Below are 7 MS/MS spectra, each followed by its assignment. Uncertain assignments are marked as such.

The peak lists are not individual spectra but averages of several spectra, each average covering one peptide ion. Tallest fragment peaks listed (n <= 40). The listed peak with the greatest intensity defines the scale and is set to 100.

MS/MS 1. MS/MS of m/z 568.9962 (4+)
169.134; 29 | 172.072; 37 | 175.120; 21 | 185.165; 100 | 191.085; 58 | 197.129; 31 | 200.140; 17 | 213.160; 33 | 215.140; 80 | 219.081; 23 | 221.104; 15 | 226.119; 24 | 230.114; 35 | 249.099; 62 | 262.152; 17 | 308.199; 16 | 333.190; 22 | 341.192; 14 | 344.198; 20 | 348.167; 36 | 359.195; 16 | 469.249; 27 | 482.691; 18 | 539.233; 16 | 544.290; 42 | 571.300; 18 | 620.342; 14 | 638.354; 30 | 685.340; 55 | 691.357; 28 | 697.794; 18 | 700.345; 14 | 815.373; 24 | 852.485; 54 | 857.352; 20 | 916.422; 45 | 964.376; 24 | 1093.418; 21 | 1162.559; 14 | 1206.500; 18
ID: VLSMGDFSTELC(gsh)GGTHASR
Estimated confidence: 0.90
Ion assignments: y1 at 175.120, y2 at 262.152, y3 at 333.190, y5 at 571.300, y7 at 685.340, y8 at 1093.418, y9 at 1206.500, b2 at 213.160, b11-18 at 1162.559, a2 at 185.165

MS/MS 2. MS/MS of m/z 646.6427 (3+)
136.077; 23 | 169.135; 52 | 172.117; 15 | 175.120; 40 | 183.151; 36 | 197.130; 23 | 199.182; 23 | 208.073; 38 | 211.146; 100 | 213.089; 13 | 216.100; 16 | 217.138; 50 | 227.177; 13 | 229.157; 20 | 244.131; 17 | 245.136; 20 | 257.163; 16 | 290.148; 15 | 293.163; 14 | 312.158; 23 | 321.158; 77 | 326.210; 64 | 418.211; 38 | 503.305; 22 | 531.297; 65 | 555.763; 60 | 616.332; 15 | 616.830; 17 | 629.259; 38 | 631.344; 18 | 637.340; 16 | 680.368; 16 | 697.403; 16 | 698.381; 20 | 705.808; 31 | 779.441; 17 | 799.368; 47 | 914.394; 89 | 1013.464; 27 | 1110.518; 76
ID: MLIGIPDYDNYVEHMK
Estimated confidence: 0.60
Ion assignments: y11^2 at 705.808, b2 at 245.136, a2 at 217.138, imm. Y at 136.077

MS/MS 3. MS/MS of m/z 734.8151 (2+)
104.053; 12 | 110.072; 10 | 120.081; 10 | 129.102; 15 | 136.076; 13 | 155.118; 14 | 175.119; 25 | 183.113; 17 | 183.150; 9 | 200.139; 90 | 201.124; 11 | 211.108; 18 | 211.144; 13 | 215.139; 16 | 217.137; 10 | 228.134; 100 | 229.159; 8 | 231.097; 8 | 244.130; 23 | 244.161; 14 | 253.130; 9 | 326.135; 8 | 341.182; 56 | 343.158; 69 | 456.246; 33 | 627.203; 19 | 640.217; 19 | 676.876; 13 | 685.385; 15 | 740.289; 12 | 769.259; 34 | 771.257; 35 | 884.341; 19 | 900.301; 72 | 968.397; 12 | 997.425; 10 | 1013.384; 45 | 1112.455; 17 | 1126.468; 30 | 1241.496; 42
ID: NLDLIMGC(gsh)ER
Estimated confidence: 0.99
Ion assignments: y1 at 175.119, y4 at 769.259, y5 at 900.301, y6 at 1013.384, y7 at 1126.468, y8 at 1241.496, b2 at 228.134, b3 at 343.158, b4 at 456.246, b2-17 at 211.108, b3-17 at 326.135, a2 at 200.139, imm. M at 104.053

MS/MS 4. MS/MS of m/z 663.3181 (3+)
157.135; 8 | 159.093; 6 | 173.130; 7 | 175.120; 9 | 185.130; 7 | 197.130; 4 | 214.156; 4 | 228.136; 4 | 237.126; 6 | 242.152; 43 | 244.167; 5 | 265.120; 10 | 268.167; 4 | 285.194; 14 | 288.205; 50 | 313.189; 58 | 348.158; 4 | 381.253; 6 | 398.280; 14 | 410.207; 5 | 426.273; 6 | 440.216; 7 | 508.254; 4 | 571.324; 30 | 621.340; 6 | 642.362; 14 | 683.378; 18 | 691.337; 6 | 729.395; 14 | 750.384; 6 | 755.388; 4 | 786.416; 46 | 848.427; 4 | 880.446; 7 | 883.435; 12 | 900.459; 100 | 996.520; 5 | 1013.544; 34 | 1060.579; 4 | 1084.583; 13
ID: YEWKATDESKELFEGR
Estimated confidence: 0.90
Ion assignments: y1 at 175.120, y4 at 508.254, y5 at 621.340, y6 at 750.384, y12^2 at 691.337, y13^2 at 755.388, y14^2 at 848.427, a2 at 265.120, imm. W at 159.093

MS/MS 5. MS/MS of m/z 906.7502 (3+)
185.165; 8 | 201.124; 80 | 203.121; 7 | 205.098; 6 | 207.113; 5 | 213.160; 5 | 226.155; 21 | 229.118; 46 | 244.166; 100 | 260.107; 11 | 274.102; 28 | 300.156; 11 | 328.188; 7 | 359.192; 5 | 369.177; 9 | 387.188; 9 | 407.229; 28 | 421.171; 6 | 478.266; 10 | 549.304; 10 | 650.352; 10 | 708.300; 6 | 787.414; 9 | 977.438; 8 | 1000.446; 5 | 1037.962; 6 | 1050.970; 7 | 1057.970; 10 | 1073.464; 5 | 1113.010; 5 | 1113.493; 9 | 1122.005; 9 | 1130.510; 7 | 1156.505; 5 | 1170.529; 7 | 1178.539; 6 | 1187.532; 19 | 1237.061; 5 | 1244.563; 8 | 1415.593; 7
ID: DLAC(cam)LGFSADLVM(ox)QSFC(cam)HTAAYPK
Estimated confidence: 0.90
Ion assignments: y2 at 244.166, y3 at 407.229, y4 at 478.266, y5 at 549.304, y6 at 650.352, y7 at 787.414, b2 at 229.118, b3 at 300.156, b21^2 at 1156.505, y2-18 at 226.155, y22-17^2 at 1237.061, a2 at 201.124, internal-LV-28 at 185.165, internal-GF at 205.098, internal-LV at 213.160, internal-SAD at 274.102, internal-DLV at 328.188, internal-SADL at 387.188, internal-FSAD at 421.171

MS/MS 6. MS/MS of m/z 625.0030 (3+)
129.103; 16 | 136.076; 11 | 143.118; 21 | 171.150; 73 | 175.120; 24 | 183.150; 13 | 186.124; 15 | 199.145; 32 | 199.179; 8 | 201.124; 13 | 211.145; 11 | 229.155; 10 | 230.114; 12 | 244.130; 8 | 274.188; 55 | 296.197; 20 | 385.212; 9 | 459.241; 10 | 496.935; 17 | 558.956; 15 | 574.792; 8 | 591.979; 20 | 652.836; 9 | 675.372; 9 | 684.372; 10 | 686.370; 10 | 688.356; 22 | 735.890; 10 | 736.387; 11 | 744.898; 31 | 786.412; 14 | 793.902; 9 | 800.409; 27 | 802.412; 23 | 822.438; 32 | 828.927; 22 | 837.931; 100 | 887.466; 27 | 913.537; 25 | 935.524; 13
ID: VVADIAGVPAQINIAEVR, carrying a potassium ion in place of a proton (+37.956 Da) at an undetermined site
Estimated confidence: 0.90
Ion assignments: y1 at 175.120, y2 at 274.188, y15^2 at 802.412, y16^2 at 837.931, y16^3 at 558.956, y17^2 at 887.466, y17^3 at 591.979, b2 at 199.145, y6-17 at 684.372, y15-17^2 at 793.902, y16-18^2 at 828.927, a2 at 171.150

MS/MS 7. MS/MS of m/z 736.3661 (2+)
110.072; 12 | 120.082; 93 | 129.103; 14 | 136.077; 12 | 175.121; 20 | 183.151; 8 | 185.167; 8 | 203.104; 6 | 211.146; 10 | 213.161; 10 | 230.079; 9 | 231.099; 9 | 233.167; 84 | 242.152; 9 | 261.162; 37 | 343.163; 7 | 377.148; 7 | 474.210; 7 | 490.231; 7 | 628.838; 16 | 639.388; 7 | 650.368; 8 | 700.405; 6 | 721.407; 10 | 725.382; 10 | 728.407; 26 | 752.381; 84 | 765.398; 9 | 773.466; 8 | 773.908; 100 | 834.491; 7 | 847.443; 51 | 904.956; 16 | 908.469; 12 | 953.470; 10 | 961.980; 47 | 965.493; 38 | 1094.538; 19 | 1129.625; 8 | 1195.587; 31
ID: FLTEGGVPFTM(ox)TR
Estimated confidence: 0.60
Ion assignments: y1 at 175.121, b2 at 261.162, a2 at 233.167, internal-EGGV at 343.163, imm. F at 120.082

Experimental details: The biological source of the sample is Escherichia coli. Fragmentation was done with HCD.